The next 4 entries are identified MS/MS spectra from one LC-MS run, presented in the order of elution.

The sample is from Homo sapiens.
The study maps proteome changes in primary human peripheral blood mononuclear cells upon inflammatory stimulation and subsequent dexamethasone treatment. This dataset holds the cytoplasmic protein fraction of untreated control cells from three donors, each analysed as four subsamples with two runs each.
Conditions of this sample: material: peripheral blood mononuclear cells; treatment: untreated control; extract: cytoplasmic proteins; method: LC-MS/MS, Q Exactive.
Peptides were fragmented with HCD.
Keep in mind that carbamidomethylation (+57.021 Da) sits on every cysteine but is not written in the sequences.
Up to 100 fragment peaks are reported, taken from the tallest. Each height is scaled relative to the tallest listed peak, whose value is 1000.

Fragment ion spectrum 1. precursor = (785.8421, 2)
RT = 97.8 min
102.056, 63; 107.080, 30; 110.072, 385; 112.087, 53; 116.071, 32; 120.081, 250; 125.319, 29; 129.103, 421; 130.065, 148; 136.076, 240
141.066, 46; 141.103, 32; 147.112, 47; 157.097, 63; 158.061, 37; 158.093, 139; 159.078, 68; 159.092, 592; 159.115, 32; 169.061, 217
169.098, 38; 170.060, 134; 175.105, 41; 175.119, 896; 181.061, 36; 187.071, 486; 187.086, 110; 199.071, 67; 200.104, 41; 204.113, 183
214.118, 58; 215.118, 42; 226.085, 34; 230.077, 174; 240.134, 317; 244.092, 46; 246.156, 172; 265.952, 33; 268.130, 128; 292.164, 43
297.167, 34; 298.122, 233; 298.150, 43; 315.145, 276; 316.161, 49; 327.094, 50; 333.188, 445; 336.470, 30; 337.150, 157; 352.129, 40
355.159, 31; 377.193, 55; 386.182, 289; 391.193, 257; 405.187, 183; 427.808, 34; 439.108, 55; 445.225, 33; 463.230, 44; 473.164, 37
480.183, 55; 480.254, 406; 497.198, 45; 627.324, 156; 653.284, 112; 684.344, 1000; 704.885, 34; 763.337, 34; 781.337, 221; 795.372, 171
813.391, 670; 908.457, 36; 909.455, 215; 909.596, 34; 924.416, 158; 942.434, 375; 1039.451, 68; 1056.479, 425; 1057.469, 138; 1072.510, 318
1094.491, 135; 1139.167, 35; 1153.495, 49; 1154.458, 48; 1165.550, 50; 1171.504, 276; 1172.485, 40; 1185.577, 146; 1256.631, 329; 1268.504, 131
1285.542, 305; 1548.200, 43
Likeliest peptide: Q(+0.98)GVNDNEEGFFSAR (secure, 99%)
Explained peaks:
m/z 102.056: a1
m/z 112.087: R-NH3 immonium
m/z 120.081: F immonium
m/z 129.103: int(GV-CO)
m/z 157.097: int(GV)
m/z 158.093: y1-NH3
m/z 159.078: a2
m/z 169.061: b2-H2O
m/z 175.119: y1
m/z 187.071: b2
m/z 214.118: int(VN)
m/z 230.077: int(ND)
m/z 244.092: int(NE)
m/z 246.156: y2
m/z 268.130: b3-H2O
m/z 316.161: y3-NH3
m/z 333.188: y3
m/z 463.230: y4-NH3
m/z 473.164: int(NDNE)
m/z 480.254: y4
m/z 497.198: b5-H2O
m/z 627.324: y5
m/z 684.344: y6
m/z 795.372: y7-H2O
m/z 813.391: y7
m/z 924.416: y8-H2O
m/z 942.434: y8
m/z 1039.451: y9-NH3
m/z 1056.479: y9
m/z 1153.495: y10-H2O
m/z 1154.458: y10-NH3
m/z 1171.504: y10
m/z 1268.504: y11-NH3
m/z 1285.542: y11
Probable second peptide in the scan: WQAIYKQFDTDR, charge 2, m/z 785.89; its peaks: b2 315.145, b3 386.182, y3 391.193, y5 653.284, y8 1072.510, y10 1256.631

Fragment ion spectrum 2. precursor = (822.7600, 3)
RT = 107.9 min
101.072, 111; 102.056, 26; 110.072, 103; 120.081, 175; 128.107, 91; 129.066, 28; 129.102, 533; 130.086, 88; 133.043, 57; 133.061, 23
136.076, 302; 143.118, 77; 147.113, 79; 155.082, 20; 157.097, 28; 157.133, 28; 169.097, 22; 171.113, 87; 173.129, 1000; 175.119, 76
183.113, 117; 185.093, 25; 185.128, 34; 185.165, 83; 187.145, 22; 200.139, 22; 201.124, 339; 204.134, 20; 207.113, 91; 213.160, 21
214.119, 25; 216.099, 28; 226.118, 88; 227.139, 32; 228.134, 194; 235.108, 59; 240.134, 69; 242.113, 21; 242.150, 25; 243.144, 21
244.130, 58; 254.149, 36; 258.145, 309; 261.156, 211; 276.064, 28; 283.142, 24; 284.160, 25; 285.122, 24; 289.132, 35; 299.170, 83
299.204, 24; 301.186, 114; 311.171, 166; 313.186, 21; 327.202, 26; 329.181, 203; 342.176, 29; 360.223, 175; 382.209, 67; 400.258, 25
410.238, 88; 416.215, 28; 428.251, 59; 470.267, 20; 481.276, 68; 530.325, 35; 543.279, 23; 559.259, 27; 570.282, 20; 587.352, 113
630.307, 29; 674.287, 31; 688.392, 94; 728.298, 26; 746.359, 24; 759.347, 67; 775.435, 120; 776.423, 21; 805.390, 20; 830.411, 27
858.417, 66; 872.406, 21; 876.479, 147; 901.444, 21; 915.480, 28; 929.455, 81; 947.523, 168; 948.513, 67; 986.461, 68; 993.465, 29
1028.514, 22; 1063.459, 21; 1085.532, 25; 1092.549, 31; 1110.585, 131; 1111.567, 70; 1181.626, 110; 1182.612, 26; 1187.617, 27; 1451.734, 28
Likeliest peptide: TVGAVALDCKGNVAYATSTGGIVNK (secure, 99%)
Explained peaks:
m/z 101.072: int(GA-CO)
m/z 129.066: int(GA)
m/z 129.102: y1-H2O
m/z 130.086: y1-NH3
m/z 133.043: C(cam) immonium
m/z 136.076: Y immonium
m/z 143.118: int(AV-CO)
m/z 147.113: y1
m/z 157.097: int(VG)
m/z 157.133: int(AL-CO)
m/z 171.113: int(AV)
m/z 173.129: a2
m/z 183.113: b2-H2O
m/z 185.128: int(AL)
m/z 185.165: int(IV-CO)
m/z 201.124: b2
m/z 207.113: int(AY-CO)
m/z 213.160: int(IV)
m/z 214.119: int(NV)
m/z 216.099: int(TGG)
m/z 228.134: int(VGA)
m/z 235.108: int(AY)
m/z 240.134: b3-H2O
m/z 242.150: int(AVA)
m/z 243.144: y2-H2O
m/z 244.130: y2-NH3
m/z 258.145: b3
m/z 261.156: y2
m/z 276.064: int(DC)
m/z 289.132: int(CK)
m/z 299.170: int(GAVA)
m/z 301.186: a4
m/z 311.171: b4-H2O
m/z 327.202: int(IVN)
m/z 329.181: b4
m/z 342.176: int(GNVA)
m/z 360.223: y3
m/z 400.258: a5
m/z 410.238: b5-H2O
m/z 428.251: b5
m/z 481.276: b6-H2O
m/z 530.325: y5
m/z 587.352: y6
m/z 688.392: y7
m/z 775.435: y8
m/z 876.479: y9
m/z 947.523: y10
m/z 1092.549: y11-H2O
m/z 1110.585: y11
m/z 1181.626: y12
m/z 1451.734: y15

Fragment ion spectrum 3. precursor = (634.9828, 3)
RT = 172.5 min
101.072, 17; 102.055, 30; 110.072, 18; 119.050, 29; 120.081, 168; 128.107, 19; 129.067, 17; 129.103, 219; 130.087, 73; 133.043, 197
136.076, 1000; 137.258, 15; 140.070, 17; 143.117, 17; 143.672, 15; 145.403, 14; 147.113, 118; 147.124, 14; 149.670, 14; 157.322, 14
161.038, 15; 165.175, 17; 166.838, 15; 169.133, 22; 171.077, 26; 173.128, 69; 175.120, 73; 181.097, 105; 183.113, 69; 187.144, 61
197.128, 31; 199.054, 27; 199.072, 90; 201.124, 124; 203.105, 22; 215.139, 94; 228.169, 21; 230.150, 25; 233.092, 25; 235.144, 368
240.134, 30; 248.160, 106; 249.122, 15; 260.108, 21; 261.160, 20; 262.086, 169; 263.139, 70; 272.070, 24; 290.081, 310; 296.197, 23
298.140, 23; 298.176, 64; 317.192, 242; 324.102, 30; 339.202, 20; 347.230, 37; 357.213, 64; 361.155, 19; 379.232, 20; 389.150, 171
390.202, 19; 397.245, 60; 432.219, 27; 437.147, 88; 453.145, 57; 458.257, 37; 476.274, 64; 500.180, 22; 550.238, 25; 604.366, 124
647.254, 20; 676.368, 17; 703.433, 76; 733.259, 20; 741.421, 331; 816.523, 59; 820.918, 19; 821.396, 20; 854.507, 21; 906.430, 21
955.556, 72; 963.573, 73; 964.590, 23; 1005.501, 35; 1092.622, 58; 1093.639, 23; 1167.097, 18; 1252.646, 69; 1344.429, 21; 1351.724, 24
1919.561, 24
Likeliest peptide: VYCEVCEFLVKEVTK (secure, 99%)
Explained peaks:
m/z 102.055: E immonium
m/z 120.081: F immonium
m/z 129.103: y1-H2O
m/z 130.087: y1-NH3
m/z 133.043: C(cam) immonium
m/z 136.076: Y immonium
m/z 147.113: y1
m/z 173.128: int(VT-CO)
m/z 183.113: int(VT-H2O)
m/z 201.124: int(VT)
m/z 228.169: int(VK)
m/z 230.150: y2-H2O
m/z 235.144: a2
m/z 248.160: y2
m/z 260.108: int(VC)
m/z 261.160: int(FL)
m/z 262.086: int(CE-CO)
m/z 263.139: b2
m/z 272.070: int(CE-H2O)
m/z 290.081: int(CE)
m/z 324.102: int(YC)
m/z 339.202: int(VKE-H2O)
m/z 347.230: y3
m/z 357.213: int(VKE)
m/z 389.150: int(CEV)
m/z 390.202: int(EFL)
m/z 437.147: int(CEF)
m/z 453.145: int(YCE)
m/z 458.257: y4-H2O
m/z 476.274: y4
m/z 604.366: y5
m/z 676.368: y11++
m/z 703.433: y6
m/z 816.523: y7
m/z 820.918: y13++
m/z 963.573: y8
m/z 1092.622: y9
m/z 1252.646: y10
m/z 1351.724: y11

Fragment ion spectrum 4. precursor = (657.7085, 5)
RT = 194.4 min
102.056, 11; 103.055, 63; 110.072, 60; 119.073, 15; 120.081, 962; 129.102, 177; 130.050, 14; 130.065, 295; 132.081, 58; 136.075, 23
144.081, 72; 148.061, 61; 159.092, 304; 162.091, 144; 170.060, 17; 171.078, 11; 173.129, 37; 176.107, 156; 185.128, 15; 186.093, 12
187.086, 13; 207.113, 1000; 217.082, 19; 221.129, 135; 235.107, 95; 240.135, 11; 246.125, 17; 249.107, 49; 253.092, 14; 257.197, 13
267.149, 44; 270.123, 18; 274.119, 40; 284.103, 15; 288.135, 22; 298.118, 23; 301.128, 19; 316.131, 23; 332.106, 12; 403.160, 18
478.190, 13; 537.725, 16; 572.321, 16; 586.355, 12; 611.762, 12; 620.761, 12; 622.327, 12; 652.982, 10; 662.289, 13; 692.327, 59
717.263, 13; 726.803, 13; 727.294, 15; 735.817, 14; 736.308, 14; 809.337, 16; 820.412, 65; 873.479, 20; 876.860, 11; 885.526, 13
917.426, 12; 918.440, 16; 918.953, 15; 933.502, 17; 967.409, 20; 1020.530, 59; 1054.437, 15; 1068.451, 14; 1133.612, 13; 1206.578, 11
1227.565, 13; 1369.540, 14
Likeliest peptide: SFFTDDDKQDHLSWEWNLSIKKEWTE (probable, 90%)
Explained peaks:
m/z 102.056: E immonium
m/z 110.072: H immonium
m/z 120.081: F immonium
m/z 130.050: y1-H2O
m/z 148.061: y1
m/z 159.092: W immonium
m/z 207.113: a2
m/z 217.082: int(TD)
m/z 235.107: b2
m/z 246.125: int(SW-CO)
m/z 249.107: y2
m/z 253.092: int(DH)
m/z 257.197: int(KK)
m/z 270.123: int(WT-H2O)
m/z 274.119: int(SW)
m/z 288.135: int(WT)
m/z 298.118: int(WE-H2O)
m/z 301.128: int(WN)
m/z 316.131: int(WE)
m/z 332.106: int(TDD)
m/z 403.160: int(SWE)
m/z 692.327: y5
m/z 820.412: y6
m/z 918.440: y14++
m/z 933.502: y7
m/z 1020.530: y8
m/z 1133.612: y9